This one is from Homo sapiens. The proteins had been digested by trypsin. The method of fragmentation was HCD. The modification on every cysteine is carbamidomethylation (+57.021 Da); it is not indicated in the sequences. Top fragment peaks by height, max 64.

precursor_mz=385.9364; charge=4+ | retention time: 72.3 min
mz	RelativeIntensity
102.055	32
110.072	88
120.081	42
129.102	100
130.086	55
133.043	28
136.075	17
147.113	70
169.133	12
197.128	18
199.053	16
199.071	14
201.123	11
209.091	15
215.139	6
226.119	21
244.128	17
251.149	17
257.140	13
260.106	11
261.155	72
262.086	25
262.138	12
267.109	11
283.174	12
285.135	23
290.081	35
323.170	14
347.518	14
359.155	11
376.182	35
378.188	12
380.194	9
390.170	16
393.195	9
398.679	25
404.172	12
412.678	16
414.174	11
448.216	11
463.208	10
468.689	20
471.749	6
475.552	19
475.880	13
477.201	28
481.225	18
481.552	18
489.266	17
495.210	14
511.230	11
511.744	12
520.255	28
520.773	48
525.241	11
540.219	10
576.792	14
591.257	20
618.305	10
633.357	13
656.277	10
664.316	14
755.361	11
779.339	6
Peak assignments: 129.102 -> y1-H2O, 110.072 -> imm. H, 261.155 -> y2, 147.113 -> y1, 130.086 -> y1-NH3, 120.081 -> imm. F, 376.182 -> y3, 102.055 -> imm. E, 133.043 -> imm. C(cam), 520.255 -> y8++, 481.225 -> y11+++, 489.266 -> y4, 244.128 -> y2-NH3, 576.792 -> y9++, 378.188 -> y6++, 414.174 -> internal FHE, 260.106 -> b2, 755.361 -> y6, 359.155 -> y3-NH3, 618.305 -> y5, 540.219 -> internal CEIH, 380.194 -> internal EIH
Call: VCEIHFHEIN[+0.9840]NK
Probability correct: 0.65
Competing matches: VCEIHFHEINN[+0.9840]K [0.30]